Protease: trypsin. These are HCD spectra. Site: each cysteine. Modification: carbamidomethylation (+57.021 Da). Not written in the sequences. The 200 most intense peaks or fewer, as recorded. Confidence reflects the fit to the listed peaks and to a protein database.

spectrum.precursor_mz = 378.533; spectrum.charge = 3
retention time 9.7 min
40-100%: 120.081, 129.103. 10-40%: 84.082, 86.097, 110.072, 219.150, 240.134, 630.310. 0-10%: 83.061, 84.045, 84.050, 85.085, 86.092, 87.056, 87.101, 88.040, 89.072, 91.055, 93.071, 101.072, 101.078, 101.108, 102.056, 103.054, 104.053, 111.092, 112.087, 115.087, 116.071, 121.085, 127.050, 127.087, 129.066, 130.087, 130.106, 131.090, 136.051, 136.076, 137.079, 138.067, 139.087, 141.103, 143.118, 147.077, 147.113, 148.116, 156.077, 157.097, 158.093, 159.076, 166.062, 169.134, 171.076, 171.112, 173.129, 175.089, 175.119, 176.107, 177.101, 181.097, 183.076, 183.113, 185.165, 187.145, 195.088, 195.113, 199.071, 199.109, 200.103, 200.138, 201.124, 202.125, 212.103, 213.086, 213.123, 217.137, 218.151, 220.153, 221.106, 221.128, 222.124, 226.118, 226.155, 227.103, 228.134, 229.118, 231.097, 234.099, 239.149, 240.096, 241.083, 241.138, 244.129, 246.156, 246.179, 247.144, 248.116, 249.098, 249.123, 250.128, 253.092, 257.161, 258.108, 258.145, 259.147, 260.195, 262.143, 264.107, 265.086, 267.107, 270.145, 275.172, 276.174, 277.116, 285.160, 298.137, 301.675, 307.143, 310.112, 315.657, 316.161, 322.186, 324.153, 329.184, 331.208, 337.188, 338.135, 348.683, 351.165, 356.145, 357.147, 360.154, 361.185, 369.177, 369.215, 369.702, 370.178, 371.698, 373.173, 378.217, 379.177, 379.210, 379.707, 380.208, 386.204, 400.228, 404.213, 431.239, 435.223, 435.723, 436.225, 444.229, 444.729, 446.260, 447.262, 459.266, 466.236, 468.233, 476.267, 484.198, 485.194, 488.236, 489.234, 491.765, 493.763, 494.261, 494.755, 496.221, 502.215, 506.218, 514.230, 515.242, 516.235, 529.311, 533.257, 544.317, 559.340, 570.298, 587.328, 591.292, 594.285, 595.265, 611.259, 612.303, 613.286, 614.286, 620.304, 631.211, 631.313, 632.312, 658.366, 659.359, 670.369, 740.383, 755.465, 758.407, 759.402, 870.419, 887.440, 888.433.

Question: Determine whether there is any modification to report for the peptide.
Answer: No modifications to list.

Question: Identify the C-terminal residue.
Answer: Lysine, written K.

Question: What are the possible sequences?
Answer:
#1 FVEKPEEQK (very high, 99%)

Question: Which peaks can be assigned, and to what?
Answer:
m/z 120.081: imm F
m/z 129.103: y(1)-H2O
m/z 84.082: imm K-NH3
m/z 630.310: y(5)
m/z 219.150: a(2)
m/z 147.113: y(1)
m/z 121.085: imm F iso1
m/z 84.045: imm E-H2O
m/z 130.087: y(1)-NH3
m/z 631.313: y(5) iso1
m/z 201.124: int VE-CO
m/z 102.056: imm E
m/z 258.145: y(2)-NH3
m/z 229.118: int VE
m/z 130.106: y(1)-H2O iso1
m/z 356.145: int PEE
m/z 227.103: int PE
m/z 386.204: y(3)-H2O
m/z 101.072: imm Q
m/z 758.407: y(6)
m/z 435.223: y(7)-H2O^2+
m/z 275.172: y(2)
m/z 315.657: y(5)^2+
m/z 435.723: y(7)-H2O^2+ iso1
m/z 404.213: y(3)
m/z 199.109: int PE-CO
m/z 257.161: y(2)-H2O
m/z 533.257: y(4)
m/z 493.763: y(8)^2+
m/z 220.153: a(2) iso1
m/z 612.303: y(5)-H2O
m/z 613.286: y(5)-NH3
m/z 85.085: imm K-NH3 iso1
m/z 632.312: y(5) iso2
m/z 444.229: y(7)^2+
m/z 887.440: y(7)
m/z 101.108: imm K
m/z 247.144: b(2)
m/z 494.261: y(8)^2+ iso1
m/z 240.096: int EQ-H2O
m/z 258.108: int EQ
m/z 316.161: y(5)^2+ iso1
m/z 202.125: int VE-CO iso1
m/z 259.147: y(2)-NH3 iso1
m/z 357.147: int PEE iso1
m/z 148.116: y(1) iso1
m/z 131.090: y(1)-NH3 iso1
m/z 515.242: y(4)-H2O
m/z 226.155: int KP
m/z 740.383: y(6)-H2O
m/z 436.225: y(7)-H2O^2+ iso2
m/z 516.235: y(4)-NH3
m/z 307.143: y(5)-NH3^2+
m/z 276.174: y(2) iso1
m/z 444.729: y(7)^2+ iso1
m/z 870.419: y(7)-NH3
m/z 244.129: b(4)-NH3^2+
m/z 338.135: int PEE-H2O
m/z 614.286: y(5)-NH3 iso1

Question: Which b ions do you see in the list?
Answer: b2.

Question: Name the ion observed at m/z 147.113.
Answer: The ion y(1) gives the peak at m/z 147.113; it corresponds to the last residue (K), charge 1+.